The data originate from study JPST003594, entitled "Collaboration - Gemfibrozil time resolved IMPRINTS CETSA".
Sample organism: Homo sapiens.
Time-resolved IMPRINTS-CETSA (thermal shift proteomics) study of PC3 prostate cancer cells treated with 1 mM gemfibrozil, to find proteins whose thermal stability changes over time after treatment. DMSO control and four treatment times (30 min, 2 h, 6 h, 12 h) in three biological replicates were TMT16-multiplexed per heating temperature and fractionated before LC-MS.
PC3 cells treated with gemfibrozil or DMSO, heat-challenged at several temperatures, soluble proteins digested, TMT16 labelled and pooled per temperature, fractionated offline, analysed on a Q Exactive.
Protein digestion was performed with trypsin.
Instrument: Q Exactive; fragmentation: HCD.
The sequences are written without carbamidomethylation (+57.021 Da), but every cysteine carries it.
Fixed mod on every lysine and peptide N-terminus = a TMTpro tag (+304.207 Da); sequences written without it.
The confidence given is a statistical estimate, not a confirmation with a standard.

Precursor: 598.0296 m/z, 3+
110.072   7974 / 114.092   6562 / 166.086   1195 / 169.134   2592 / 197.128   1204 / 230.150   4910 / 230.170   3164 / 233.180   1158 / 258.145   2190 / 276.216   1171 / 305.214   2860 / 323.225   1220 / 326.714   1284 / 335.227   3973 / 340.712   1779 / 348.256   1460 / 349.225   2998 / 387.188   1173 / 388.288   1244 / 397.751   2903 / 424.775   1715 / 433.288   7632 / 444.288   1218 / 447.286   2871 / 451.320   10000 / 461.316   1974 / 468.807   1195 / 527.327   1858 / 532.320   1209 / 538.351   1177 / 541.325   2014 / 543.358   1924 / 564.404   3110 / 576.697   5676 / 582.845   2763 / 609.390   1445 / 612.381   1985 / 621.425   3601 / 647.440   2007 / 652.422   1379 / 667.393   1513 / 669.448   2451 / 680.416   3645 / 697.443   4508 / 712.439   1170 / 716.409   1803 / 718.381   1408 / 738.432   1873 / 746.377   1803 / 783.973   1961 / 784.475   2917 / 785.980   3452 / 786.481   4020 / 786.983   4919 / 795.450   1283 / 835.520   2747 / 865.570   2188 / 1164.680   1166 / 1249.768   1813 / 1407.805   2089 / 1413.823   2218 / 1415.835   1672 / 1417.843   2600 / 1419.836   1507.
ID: RVHPVSTM(ox)IK
Match confidence: 99%
Mods: oxidation on M8
Monoisotopic mass: 1791.0686 Da
Error: -0.9 ppm
Backbone bonds with an ion: 7 of 9
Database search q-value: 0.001
Protein's organism: Homo sapiens
Explained peaks: imm H 110.072 | intact tag 305.214 | b3-NH3++ 340.712 | b3++ 349.225 | b4++ 397.751 | b5++ 447.286 | y1 451.320 | b1 461.316 | b7-H2O++ 532.320 | b7++ 541.325 | b2-NH3 543.358 | y2 564.404 | parent-CH4SO+++ 576.697 | y3-CH4SO 647.440 | a3 669.448 | b3-NH3 680.416 | b3 697.443 | y5-CH4SO 835.520 | b8-CH4SO 1164.680